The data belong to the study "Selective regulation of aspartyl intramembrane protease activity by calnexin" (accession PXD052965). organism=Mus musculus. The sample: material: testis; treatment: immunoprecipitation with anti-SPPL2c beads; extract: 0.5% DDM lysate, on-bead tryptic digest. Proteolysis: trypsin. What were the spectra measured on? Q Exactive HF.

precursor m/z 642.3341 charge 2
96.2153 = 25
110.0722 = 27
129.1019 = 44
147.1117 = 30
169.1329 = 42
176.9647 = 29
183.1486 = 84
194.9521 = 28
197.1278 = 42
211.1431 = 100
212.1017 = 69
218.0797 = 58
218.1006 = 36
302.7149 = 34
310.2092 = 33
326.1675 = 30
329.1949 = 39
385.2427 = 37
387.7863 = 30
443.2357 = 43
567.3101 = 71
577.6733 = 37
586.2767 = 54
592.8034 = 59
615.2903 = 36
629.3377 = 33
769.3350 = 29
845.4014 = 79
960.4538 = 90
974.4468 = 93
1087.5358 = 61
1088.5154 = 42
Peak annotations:
y(3)	329.1949
y(4)	443.2357
y(6)	629.3377
y(8)	845.4014
y(9)	974.4468
y(10)	1087.5358
y(11)^2+	592.8034
b(2)	197.1278
b(3)	310.2092
a(2)	169.1329
Best candidate: VPLESESVNPGR
Certainty: 99%
Molecular formula: C54H90N16O20 | Calculated monoisotopic mass: 1282.6517 Da | Precursor mass error: +1.5 ppm | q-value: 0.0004 | Protein: UBX domain-containing protein 11 (Ubxn11, Q9D572)